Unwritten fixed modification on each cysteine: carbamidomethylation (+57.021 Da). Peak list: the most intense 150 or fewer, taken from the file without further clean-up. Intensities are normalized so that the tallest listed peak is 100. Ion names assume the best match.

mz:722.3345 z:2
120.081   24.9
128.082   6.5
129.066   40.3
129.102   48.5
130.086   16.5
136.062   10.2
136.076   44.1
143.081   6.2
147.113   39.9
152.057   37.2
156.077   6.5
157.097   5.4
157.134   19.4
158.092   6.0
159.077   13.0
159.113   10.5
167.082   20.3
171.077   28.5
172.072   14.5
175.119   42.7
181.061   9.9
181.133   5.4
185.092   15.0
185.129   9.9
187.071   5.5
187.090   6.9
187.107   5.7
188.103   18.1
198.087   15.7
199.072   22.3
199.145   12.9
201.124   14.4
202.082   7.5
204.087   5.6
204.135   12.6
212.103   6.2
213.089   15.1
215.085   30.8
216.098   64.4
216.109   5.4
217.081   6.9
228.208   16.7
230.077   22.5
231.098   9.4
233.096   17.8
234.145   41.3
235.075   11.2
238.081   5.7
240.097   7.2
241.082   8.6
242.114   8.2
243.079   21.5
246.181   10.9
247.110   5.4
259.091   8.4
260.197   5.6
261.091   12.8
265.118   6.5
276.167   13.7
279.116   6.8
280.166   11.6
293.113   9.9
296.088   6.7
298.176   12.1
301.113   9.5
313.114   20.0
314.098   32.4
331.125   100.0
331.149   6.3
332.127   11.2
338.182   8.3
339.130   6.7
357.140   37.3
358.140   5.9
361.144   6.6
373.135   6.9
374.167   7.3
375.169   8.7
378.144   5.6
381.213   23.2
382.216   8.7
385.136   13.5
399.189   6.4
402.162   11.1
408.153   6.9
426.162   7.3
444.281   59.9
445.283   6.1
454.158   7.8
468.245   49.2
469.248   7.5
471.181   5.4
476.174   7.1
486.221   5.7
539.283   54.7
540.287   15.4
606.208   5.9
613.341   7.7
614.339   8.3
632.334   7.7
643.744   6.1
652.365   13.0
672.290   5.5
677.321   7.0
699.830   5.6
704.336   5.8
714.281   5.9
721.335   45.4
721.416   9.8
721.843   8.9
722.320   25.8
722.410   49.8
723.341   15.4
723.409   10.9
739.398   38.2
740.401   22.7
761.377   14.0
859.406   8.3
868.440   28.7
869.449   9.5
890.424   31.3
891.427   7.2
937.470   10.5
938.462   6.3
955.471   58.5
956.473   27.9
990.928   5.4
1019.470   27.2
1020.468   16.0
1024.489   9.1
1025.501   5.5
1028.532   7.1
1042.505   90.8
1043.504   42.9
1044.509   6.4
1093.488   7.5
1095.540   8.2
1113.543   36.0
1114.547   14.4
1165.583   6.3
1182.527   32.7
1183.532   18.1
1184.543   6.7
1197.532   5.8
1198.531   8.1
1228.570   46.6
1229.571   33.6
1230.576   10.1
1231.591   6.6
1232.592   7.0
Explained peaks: 147.113: y1 +K, 234.145: y2 +S, 381.213: y3 +F, 468.245: y4 +S, 539.283: y5 +A, 652.365: y6 +I, 739.398: y7 +S, 868.440: y8 +E, 955.471: y9 +S, 1042.505: y10 +S, 1113.543: y11 +A, 1228.570: y12 +D, 216.098: b2 +TN, 331.125: b3 +D, 402.162: b4 +A, 129.102: y1-H2O, 130.086: y1-NH3, 937.470: y9-H2O, 1024.489: y10-H2O, 1095.540: y11-H2O, 198.087: b2-H2O, 199.072: b2-NH3, 313.114: b3-H2O, 314.098: b3-NH3, 385.136: b4-NH3, 471.181: b5-H2O, 188.103: a2, 374.167: a4, 157.134: internal-IA-CO, 159.077: internal-AS, 185.129: internal-IA, 187.071: internal-DA, 201.124: internal-SI, 202.082: internal-ND-CO, 217.081: internal-SE, 230.077: internal-ND, 301.113: internal-NDA, 120.081: imm F, 332.127: b3 M+1, 382.216: y3 M+1, 469.248: y4 M+1, 540.287: y5 M+1, 740.401: y7 M+1, 869.449: y8 M+1, 956.473: y9 M+1, 1025.501: y10-H2O M+1, 1043.504: y10 M+1, 1044.509: y10 M+2, 1114.547: y11 M+1, 1229.571: y12 M+1, 1230.576: y12 M+2
Peptide candidates:
* TNDASSESIASFSK (confident, 99%)
PTMs: none; Formula: C59H94N16O26; Calculated mass: 1442.6525 Da; Bond coverage: 12 of 13; Protein: STE20-related kinase adapter protein alpha (STRADA, Q7RTN6); Taxon: Homo sapiens; Measured neutral mass: 1442.654 Da; Order taken from the database: T1-N2

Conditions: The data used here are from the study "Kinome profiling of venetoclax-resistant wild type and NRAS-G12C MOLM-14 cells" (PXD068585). The analysed material came from Homo sapiens. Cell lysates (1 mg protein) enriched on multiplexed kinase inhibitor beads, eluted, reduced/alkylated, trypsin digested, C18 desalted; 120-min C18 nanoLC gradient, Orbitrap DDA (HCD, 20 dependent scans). Sample conditions: strain: MOLM-14; material: cells; genotype: NRAS G12C; extract: multiplexed kinase inhibitor bead enrichment. Enzyme: trypsin. Acquired on Q Exactive HF with HCD.